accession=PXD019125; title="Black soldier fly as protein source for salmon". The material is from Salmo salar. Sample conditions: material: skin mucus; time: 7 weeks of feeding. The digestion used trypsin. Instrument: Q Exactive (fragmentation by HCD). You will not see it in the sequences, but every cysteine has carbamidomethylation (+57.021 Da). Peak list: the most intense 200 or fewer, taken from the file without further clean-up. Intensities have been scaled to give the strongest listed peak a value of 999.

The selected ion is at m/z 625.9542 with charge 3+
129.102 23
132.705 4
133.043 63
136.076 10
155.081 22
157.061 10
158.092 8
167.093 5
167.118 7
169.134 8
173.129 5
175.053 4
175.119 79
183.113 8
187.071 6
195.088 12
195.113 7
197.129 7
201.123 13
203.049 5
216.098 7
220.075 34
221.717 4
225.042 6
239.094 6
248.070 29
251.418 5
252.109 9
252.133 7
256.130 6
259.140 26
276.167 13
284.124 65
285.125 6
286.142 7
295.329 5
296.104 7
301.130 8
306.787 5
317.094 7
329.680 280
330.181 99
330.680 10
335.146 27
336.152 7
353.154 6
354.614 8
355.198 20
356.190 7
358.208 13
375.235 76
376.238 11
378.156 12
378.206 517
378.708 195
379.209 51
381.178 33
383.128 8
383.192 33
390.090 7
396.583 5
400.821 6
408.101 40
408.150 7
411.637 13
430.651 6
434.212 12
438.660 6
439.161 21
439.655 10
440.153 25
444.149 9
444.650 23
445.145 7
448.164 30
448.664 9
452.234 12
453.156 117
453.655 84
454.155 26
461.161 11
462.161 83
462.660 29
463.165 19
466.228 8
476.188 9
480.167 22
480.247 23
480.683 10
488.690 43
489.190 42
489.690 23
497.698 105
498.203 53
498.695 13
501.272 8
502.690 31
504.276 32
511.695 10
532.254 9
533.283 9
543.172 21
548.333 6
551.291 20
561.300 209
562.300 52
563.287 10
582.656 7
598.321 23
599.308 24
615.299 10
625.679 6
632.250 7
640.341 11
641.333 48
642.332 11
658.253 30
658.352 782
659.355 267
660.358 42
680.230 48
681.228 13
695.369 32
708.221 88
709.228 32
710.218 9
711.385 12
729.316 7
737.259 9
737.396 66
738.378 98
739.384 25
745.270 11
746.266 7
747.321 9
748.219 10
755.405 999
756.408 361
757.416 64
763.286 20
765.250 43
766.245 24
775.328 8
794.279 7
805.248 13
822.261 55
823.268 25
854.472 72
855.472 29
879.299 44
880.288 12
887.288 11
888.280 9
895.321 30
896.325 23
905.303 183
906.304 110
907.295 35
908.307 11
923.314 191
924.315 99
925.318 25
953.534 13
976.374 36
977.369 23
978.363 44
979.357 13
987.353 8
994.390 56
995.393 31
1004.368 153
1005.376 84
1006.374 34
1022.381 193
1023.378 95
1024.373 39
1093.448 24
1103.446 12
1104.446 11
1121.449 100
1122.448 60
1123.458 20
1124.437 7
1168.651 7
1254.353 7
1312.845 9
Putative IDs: {"CSCYHGGTVVPPGEVTR": 0.99}
PTMs: only the fixed ones
Molecular formula: C78H122N24O26S2
Calculated mass: 1874.8404 Da
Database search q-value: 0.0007
Protein's organism: Salmo salar
Neutral mass: 1874.841 Da
Ion assignments:
a1+	133.043
imm(Y)	136.076
int PG	155.081
y1-NH3+	158.092
int HG-CO	167.093
int PP-CO	167.118
int VP-CO	169.134
int TV-CO	173.129
y1+	175.119
int TV-H2O	183.113
int GE	187.071
int HG	195.088
int PP	195.113
int VP	197.129
int TV	201.123
int GGT	216.098
a2+	220.075
b2+	248.070
int HGG	252.109
int PPG	252.133
y2-NH3+	259.140
y2+	276.167
int PGE	284.124
int PGE isotope	285.125
int GEV	286.142
int YH	301.130
y6++	329.680
y6++ isotope	330.181
y6++ 2nd isotope	330.680
int HGGT	353.154
b5++	354.614
y3-NH3+	358.208
y3+	375.235
y3+ isotope	376.238
y7++	378.206
y7++ isotope	378.708
y7++ 2nd isotope	379.209
int PPGE	381.178
b6++	383.128
int PGEV	383.192
b3-H2O+	390.090
b3+	408.101
b7++	411.637
b8-H2O++	453.156
b8-H2O++ isotope	453.655
b8-H2O++ 2nd isotope	454.155
int CYH	461.161
b8++	462.161
b8++ isotope	462.660
b8++ 2nd isotope	463.165
int PPGEV	480.247
b9-H2O++	502.690
y4+	504.276
b9++	511.695
y5+	561.300
y5+ isotope	562.300
y6-H2O+	640.341
y6+	658.352
y6+ isotope	659.355
y6+ 2nd isotope	660.358
a5+	680.230
a5+ isotope	681.228
b5+	708.221
b5+ isotope	709.228
y7-H2O+	737.396
y7-NH3+	738.378
y7-NH3+ isotope	739.384
y7+	755.405
y7+ isotope	756.408
y7+ 2nd isotope	757.416
b6+	765.250
b7+	822.261
b7+ isotope	823.268
y8+	854.472
y8+ isotope	855.472
a8+	895.321
a8+ isotope	896.325
b8-H2O+	905.303
b8-H2O+ isotope	906.304
b8+	923.314
b8+ isotope	924.315
b8+ 2nd isotope	925.318
y9+	953.534
a9+	994.390
a9+ isotope	995.393
b9-H2O+	1004.368
b9-H2O+ isotope	1005.376
b9-H2O+ 2nd isotope	1006.374
b9+	1022.381
b9+ isotope	1023.378
b9+ 2nd isotope	1024.373
a10+	1093.448
b10-H2O+	1103.446
b10-H2O+ isotope	1104.446
b10+	1121.449
b10+ isotope	1122.448
b10+ 2nd isotope	1123.458